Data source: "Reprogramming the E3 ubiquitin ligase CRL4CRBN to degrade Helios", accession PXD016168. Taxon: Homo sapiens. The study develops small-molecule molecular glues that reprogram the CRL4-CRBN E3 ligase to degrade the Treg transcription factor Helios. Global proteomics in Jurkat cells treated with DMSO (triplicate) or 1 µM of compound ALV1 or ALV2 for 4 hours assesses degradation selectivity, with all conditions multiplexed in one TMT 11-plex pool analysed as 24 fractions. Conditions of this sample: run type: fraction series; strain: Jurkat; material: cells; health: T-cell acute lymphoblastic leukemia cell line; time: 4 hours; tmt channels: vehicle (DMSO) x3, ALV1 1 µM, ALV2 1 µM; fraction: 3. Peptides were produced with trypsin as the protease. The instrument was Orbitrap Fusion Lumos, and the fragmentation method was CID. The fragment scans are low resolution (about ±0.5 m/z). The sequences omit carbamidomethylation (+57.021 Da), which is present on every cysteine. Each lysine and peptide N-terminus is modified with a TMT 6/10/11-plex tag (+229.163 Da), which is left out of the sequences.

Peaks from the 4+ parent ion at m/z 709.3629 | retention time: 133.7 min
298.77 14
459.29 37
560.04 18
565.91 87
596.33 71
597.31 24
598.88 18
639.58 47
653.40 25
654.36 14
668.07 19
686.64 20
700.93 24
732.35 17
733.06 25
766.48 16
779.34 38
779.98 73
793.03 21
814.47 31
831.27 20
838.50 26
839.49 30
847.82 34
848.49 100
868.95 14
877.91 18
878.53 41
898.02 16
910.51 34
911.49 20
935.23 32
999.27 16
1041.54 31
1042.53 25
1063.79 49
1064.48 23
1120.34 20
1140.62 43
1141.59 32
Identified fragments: y4 at 459.29; y5 at 596.33; y5^2 at 298.77; y7 at 838.50; y11^2 at 686.64; y13^2 at 779.34; y14^2 at 847.82; y14^3 at 565.91; y15^3 at 598.88; b3 at 653.40; b4 at 766.48; b6 at 910.51; b7 at 1041.54; b8 at 1140.62; b9^2 at 639.58; b10^2 at 668.07; b11^2 at 732.35; b13^2 at 877.91; b14^2 at 935.23; b15^2 at 999.27; b16^2 at 1063.79; b17^2 at 1120.34; b18^3 at 793.03; b13-18^2 at 868.95; y5+i at 597.31; b6+i at 911.49; b7+i at 1042.53; b8+i at 1141.59
Rank 1: LFYLSGMVHGEYQNQEIHNLGR
P(correct): 99%
Modified residues: only the fixed ones | Molecular formula: C124[13C]4H193N34[15N]O36S | Monoisotopic mass: 2833.4173 Da | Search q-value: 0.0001 | Protein match: Ribosome biogenesis protein BMS1 homolog (BMS1, Q14692) | Location: 216-237 | Order not fixed by the main ion series: L1-Y3, S5-G6, Y12-Q13, N19-R22